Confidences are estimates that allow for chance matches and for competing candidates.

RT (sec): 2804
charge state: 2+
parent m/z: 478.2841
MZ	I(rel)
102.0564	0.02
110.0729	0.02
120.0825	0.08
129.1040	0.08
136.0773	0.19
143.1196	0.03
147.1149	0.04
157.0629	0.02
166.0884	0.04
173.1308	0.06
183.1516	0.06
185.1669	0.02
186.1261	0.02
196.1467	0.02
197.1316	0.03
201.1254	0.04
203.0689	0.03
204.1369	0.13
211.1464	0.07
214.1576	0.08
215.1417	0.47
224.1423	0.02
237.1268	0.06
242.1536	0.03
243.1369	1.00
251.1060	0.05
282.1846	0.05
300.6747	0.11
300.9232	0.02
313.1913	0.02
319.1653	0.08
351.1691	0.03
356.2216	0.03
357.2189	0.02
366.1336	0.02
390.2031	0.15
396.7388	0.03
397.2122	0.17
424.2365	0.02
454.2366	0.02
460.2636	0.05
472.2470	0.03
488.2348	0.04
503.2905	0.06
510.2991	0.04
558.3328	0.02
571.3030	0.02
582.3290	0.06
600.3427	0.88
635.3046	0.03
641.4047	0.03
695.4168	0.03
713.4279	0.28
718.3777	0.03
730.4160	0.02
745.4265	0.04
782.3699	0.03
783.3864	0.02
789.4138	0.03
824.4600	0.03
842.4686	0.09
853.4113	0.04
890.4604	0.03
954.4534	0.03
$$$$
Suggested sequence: IEIPLADGK (99%)
Calculated monoisotopic mass: 954.5386 Da; Mass error: +15.7 ppm; Backbone bonds with an ion: 8 of 8; From protein: Ribosome biogenesis GTPase YqeH (yqeH, A0AB35FXV2); Protein's organism: Leuconostoc gelidum
Fragment annotation: 102.06: E immonium | 129.10: y1-H2O | 147.11: y1 | 183.15: IP-CO internal | 186.13: y2-H2O | 204.14: y2 | 211.15: IP internal | 215.14: a2 | 243.14: b2 | 282.18: PLA internal | 300.67: y6 2+ | 319.17: y3 | 356.22: b3 | 357.22: y7 2+ | 390.20: y4 | 397.21: PLAD internal | 454.24: PLADG internal | 503.29: y5 | 582.33: y6-H2O | 600.34: y6 | 695.42: y7-H2O | 713.43: y7 | 824.46: y8-H2O | 842.47: y8
Probably co-isolated: ISDYTAFFHM[+15.9949]GK (3+), giving 201.13: b2 | 488.23: y4 | 635.30: y5 | 782.37: y6 | 853.41: y7

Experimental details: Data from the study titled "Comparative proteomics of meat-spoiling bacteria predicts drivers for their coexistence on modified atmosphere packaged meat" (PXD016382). The sample: material: bacterial cells; medium: meat simulation medium; time: exponential growth phase. Digest: trypsin. Instrument: Q Exactive HF-X; fragmentation: HCD.